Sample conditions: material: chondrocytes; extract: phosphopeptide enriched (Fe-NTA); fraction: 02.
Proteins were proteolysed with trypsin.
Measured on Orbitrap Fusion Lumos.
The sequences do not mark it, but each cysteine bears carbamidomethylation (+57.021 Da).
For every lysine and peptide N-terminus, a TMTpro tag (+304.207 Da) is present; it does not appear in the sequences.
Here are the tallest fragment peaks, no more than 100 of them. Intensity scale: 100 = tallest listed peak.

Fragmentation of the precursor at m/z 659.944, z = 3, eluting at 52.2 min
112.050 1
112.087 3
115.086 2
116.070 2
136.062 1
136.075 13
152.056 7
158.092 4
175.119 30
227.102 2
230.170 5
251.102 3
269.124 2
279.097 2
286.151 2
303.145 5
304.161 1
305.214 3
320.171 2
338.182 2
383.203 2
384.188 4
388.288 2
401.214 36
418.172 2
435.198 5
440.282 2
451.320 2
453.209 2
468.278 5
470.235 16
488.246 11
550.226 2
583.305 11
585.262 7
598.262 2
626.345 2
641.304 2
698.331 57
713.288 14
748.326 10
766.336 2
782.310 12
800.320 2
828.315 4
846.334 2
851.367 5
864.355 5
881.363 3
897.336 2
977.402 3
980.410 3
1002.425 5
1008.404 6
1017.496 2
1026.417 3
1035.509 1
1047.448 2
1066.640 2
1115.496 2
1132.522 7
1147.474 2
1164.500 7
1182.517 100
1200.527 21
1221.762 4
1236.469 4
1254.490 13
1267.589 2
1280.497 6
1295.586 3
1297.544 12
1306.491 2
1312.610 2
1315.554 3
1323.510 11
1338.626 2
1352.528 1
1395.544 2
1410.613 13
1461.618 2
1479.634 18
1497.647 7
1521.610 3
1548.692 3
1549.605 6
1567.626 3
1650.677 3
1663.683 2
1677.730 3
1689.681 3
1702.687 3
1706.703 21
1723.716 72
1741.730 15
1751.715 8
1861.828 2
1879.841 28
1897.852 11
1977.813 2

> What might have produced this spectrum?
YDDYRDYDS(ph)PER (high, 99%)

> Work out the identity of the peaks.
immonium R-NH3 (112.09), immonium Y (136.08), y1-NH3 (158.09), y1 (175.12), internal-PE (227.10), internal-DY-CO (251.10), internal-DY (279.10), y2-H2O (286.15), y2 (304.16), tag ion (305.21), internal-YR (320.17), y3-H2O (383.20), y3-NH3 (384.19), y3 (401.21), internal-DYR (435.20), a1 (440.28), b1 (468.28), y4-H3PO4 (470.24), internal-DDYR (550.23), b2 (583.31), y5-H3PO4 (585.26), internal-YRDY (598.26), b3 (698.33), y6-H3PO4 (748.33), b5 (1017.50), b6-NH3 (1115.50), b6 (1132.52), y9-H3PO4 (1182.52), a7 (1267.59), y9 (1280.50), b7 (1295.59), y10-H3PO4 (1297.54), b8 (1410.61), b9-H3PO4 (1479.63), precursor (1977.81)

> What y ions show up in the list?
y1, y2, y3 and y9.

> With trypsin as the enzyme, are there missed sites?
1 in total, after R5.

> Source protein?
RNA-binding protein 5 (Rbm5, Q91YE7), residues 51 to 62.

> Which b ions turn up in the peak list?
b1, b2, b3, b5, b6, b7 and b8.